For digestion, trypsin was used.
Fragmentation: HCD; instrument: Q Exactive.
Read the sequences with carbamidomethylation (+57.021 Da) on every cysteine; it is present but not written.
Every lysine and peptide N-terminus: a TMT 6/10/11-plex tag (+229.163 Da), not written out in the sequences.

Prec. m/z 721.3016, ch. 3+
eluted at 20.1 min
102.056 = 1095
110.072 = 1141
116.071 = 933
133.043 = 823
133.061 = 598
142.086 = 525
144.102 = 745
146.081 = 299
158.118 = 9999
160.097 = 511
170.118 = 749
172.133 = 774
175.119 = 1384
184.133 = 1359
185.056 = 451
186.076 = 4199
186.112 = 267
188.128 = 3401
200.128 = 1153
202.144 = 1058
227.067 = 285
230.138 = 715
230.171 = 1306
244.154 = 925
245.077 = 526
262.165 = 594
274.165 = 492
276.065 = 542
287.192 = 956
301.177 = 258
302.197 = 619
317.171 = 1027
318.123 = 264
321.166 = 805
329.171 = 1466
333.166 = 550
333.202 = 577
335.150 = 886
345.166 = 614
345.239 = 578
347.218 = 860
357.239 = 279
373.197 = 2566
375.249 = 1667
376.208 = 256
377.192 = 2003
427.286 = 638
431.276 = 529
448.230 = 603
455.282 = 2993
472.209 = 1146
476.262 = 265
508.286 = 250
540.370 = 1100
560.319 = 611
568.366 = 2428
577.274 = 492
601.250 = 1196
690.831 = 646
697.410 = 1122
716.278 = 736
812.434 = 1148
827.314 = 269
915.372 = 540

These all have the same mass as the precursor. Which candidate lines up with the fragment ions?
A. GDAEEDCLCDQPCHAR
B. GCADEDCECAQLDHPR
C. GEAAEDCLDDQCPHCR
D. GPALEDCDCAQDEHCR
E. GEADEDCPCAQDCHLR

Option D: GPALEDCDCAQDEHCR. Matched ions (b and y): 3 for A, 2 for B, 4 for C, 11 for D and 3 for E.

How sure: 99%
Fragment ions: 175.119 y1+, 335.150 y2+, 472.209 y3+, 601.250 y4+, 716.278 y5+, 915.372 y7+, 287.192 b1+, 455.282 b3+, 568.366 b4+, 697.410 b5+, 812.434 b6+, 318.123 y2-NH3+, 827.314 y6-NH3+, 427.286 a3+, 540.370 a4+, 102.056 immonium E, 110.072 immonium H, 133.043 immonium C(cam), 230.171 intact tag